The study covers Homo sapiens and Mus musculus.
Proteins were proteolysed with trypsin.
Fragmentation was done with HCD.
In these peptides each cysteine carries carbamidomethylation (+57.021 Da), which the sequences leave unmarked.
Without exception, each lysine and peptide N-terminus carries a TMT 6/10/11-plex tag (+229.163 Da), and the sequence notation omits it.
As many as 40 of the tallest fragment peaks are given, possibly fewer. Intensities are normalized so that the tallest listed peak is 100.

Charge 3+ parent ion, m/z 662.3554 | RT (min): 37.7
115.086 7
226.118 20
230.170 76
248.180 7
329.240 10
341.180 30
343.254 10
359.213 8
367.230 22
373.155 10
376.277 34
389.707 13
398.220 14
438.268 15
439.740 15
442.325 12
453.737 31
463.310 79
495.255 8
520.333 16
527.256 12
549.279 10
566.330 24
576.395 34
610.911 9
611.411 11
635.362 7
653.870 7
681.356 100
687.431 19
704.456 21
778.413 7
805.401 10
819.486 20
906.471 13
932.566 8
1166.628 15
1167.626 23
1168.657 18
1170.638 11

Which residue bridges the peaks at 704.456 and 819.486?
It works out to 115.030, which fits aspartate (D) (residue mass 115.027).

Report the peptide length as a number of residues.
Length: 13 residues.

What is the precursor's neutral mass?
Taking the proton mass 1.00728 off the m/z and then multiplying by 3 gives 1984.044 Da.

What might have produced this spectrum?
  HAQDPQM[+15.9949]LDQLSK	0.99

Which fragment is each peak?
226.118: int PQ, 230.170: intact tag, 341.180: b4²⁺, 367.230: b1, 373.155: int PQM[+15.9949], 376.277: y1, 389.707: b5²⁺, 438.268: b2, 453.737: b6²⁺, 463.310: y2, 527.256: b7²⁺, 566.330: b3, 576.395: y3, 681.356: b4, 687.431: y4-NH3, 704.456: y4, 778.413: b5, 805.401: b12²⁺, 819.486: y5, 906.471: b6, 932.566: y6

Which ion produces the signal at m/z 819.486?
You are looking at y5 at m/z 819.486, which corresponds to the last 5 residues (DQLSK), charge 1+.

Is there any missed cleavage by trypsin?
No missed cleavages.